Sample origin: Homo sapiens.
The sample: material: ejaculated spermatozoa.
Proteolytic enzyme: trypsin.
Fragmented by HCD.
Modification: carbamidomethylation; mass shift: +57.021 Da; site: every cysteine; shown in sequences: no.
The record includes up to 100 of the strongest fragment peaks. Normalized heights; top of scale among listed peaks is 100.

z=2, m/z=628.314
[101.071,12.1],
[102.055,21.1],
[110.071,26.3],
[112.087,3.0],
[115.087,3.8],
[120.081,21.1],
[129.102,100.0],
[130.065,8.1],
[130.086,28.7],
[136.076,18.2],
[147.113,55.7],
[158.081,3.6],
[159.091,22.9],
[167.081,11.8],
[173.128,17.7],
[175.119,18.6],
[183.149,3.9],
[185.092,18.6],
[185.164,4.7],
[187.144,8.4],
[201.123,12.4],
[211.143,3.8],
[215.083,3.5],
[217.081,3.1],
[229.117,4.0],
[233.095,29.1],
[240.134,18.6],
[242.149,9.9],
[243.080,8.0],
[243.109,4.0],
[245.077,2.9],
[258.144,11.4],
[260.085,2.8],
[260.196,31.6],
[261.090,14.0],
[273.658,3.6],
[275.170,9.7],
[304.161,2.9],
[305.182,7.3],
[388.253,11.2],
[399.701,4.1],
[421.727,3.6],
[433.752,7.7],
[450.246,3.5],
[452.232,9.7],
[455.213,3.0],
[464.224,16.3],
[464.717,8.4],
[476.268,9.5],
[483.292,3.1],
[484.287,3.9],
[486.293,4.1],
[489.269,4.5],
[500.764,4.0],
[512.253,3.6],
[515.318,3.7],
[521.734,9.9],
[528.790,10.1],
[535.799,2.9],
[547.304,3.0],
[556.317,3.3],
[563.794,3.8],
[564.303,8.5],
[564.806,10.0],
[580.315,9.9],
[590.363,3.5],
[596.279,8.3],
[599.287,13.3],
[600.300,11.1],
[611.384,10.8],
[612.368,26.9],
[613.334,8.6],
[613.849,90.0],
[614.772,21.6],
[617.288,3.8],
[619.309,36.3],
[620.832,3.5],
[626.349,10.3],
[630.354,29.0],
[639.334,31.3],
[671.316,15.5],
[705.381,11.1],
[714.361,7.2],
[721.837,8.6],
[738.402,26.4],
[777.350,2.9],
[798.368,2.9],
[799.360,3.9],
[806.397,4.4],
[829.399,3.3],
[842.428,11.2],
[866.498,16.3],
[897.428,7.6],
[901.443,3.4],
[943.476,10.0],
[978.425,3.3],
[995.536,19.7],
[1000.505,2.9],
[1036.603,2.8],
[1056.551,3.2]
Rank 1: EMEKVYSELK (prob. 0.99)
Modified residues: none | Source protein: Tektin-2 (TEKT2, Q9UIF3) | Position in protein: 271-280 | Protein's organism: Homo sapiens | Neutral mass: 1254.613 Da | Stretches of unproven order: S7-E8
Peak identities: y(1) (147.113), y(2) (260.196), y(4) (476.268), y(5) (639.334), y(6) (738.402), y(7) (866.498), y(7)++ (433.752), y(8) (995.536), y(9)++ (563.794), b(2) (261.090), y(1)-H2O (129.102), y(1)-NH3 (130.086), y(8)-H2O++ (489.269), b(2)-H2O (243.080), b(5)-H2O (599.287), b(8)-H2O (978.425), a(1) (102.055), a(2) (233.095), precursor-H2O++ (619.309), Imm-Y (136.076)